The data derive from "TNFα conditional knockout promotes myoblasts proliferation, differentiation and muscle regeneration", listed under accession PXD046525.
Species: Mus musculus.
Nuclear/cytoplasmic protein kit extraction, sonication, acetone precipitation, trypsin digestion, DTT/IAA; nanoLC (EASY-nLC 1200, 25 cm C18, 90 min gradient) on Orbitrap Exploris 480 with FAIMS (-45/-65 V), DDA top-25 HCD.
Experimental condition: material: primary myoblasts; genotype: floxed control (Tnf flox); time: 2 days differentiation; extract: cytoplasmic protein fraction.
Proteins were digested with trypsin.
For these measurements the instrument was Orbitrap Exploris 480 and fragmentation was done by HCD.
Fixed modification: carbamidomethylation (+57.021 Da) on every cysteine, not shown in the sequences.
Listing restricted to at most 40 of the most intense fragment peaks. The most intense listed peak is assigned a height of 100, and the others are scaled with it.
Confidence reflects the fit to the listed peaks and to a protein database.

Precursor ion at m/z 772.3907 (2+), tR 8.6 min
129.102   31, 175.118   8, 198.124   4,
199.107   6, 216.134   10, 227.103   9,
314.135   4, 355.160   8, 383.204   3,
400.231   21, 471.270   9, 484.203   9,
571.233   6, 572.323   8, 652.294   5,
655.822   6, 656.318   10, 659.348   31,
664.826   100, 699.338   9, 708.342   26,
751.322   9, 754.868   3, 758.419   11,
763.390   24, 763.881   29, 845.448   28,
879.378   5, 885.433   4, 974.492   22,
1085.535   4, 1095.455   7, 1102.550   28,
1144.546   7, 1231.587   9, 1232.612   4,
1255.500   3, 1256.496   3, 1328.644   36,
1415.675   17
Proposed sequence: KSPEQESVSTAPQR (confidence 0.99)
Formula: C63H106N20O25
Calculated mass: 1542.7638 Da
Precursor error: +2.0 ppm
Share of listed intensity explained: 86%
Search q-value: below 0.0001
Protein match: Spartin (Spart, Q8R1X6)
Residues: 125-138
Species: Mus musculus
Residues whose order the peaks leave open: S9-T10, P12-Q13
Assigned peaks: 175.118 [y1], 198.124 [b2-H2O], 199.107 [b2-NH3], 216.134 [b2], 227.103 [internal PE], 314.135 [internal SPE], 355.160 [internal PEQ], 383.204 [y3-NH3], 400.231 [y3], 471.270 [y4], 484.203 [internal PEQE], 571.233 [internal PEQES], 655.822 [y12-H2O^2], 656.318 [y12-NH3^2], 659.348 [y6], 664.826 [y12^2], 699.338 [b6], 708.342 [y13^2], 758.419 [y7], 763.390 [precursor-H2O^2], 763.881 [precursor-NH3^2], 845.448 [y8], 885.433 [b8], 974.492 [y9], 1102.550 [y10], 1144.546 [b11], 1231.587 [y11], 1328.644 [y12], 1415.675 [y13]